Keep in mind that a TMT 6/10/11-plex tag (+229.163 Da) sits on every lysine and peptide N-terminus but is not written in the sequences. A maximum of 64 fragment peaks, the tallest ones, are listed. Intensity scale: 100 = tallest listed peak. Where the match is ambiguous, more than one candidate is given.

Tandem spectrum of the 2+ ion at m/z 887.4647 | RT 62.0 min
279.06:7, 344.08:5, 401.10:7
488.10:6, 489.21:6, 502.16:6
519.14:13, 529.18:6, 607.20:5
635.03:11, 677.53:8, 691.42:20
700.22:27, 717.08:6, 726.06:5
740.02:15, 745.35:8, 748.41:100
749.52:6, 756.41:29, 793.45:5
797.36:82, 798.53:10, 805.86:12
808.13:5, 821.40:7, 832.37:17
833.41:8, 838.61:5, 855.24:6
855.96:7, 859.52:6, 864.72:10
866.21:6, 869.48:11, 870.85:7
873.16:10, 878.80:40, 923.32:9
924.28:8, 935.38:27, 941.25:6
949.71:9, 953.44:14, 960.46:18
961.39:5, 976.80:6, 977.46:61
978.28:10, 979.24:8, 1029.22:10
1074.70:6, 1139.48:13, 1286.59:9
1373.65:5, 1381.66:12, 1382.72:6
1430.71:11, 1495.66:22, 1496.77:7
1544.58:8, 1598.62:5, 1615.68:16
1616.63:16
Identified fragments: 279.06 is y(2); 700.22 is y(6); 797.36 is y(7); 953.44 is y(8); 1139.48 is y(9); 1286.59 is y(10); 1373.65 is y(11); 1430.71 is y(12); 344.08 is b(1); 401.10 is b(2); 821.40 is b(5); 977.46 is b(6); 1381.66 is b(10); 691.42 is b(10)^2; 1495.66 is b(11); 748.41 is b(11)^2; 935.38 is y(8)-H2O; 960.46 is b(6)-NH3; 607.20 is a(4); 793.45 is a(5); 878.80 is prec-H2O^2; 798.53 is y(7) 13C; 961.39 is b(6)-NH3 13C; 978.28 is b(6) 13C; 1382.72 is b(10) 13C; 1496.77 is b(11) 13C
Proposed peptide: NGSFWRPPPLNPY, 0.99
Modifications: only the fixed ones; Intensity explained: 61%; Bond coverage: 9 of 12; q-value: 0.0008; Organism: Homo sapiens

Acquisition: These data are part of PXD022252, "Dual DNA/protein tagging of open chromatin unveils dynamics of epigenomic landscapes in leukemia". Taxon: Homo sapiens. Sample conditions: material: nuclear lysate; extract: streptavidin enrichment of biotin-tagged chromatin proteins. Cleavage enzyme: trypsin. How were the spectra acquired? On LTQ Orbitrap, using CID. MS2 resolution: low (0.5 m/z tolerance).